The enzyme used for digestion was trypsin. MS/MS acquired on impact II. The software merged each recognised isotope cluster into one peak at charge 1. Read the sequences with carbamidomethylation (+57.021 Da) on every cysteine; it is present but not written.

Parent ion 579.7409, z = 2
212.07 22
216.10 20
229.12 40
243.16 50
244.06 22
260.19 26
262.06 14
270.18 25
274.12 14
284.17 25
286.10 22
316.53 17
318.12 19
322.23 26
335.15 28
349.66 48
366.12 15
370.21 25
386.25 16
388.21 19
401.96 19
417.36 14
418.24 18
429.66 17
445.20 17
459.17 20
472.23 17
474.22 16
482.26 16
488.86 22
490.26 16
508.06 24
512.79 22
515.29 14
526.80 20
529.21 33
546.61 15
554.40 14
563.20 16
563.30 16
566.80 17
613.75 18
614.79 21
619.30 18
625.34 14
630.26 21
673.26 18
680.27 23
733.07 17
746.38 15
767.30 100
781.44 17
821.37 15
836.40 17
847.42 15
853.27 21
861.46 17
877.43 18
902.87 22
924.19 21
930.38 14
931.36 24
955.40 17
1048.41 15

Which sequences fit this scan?
LDYSTDECR
Certainty: secure

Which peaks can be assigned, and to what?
{"767.30": "y6", "229.12": "b2", "335.15": "y2", "680.27": "y5", "318.12": "y2-NH3", "930.38": "y7"}

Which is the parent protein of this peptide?
MIOREX complex component 10 (MRX10, Q05648), residues 353 to 361.